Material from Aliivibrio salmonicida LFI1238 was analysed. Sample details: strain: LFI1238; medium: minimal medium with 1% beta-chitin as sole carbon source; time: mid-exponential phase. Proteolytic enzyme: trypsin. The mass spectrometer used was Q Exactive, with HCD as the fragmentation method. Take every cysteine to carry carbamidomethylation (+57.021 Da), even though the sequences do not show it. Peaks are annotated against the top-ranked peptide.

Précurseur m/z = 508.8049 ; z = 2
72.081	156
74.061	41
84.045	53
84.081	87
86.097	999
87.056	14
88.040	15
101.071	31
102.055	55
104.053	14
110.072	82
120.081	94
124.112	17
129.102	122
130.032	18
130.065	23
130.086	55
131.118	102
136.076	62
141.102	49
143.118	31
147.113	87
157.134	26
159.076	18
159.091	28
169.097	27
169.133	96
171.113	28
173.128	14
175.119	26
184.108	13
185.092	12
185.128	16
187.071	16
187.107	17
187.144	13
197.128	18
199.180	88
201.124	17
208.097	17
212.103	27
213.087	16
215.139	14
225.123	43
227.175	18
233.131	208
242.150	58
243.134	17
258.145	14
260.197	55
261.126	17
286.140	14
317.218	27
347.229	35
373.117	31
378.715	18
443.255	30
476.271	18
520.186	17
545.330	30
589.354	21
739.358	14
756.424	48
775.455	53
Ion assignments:
- immonium V, 72.081
- immonium E-H2O, 84.045
- immonium K-NH3, 84.081
- immonium L/I, 86.097
- immonium Q, 101.071
- immonium E, 102.055
- y(1)-H2O, 129.102
- y(1)-NH3, 130.086
- y(1), 147.113
- internal SV-H2O, 169.097
- internal SL-CO, 173.128
- internal SV, 187.107
- internal SL, 201.124
- internal LE-CO, 215.139
- b(2)-NH3, 225.123
- b(2), 242.150
- internal LE, 243.134
- y(2), 260.197
- y(3), 347.229
- y(8)-H2O^2+, 443.255
- y(4), 476.271
- y(5), 589.354
- y(7), 775.455
Possible identities:
#1 IQSVLESLK - very high
Calculated monoisotopic mass: 1015.5914 Da | Share of listed intensity explained: 58% | Bonds covered: 6 of 8 | Source protein: ATP-binding protein Uup (uup, B6ELS0) | Taxon: Aliivibrio salmonicida | Neutral mass: 1015.595 Da | Order taken from the database: I1-Q2, S3-V4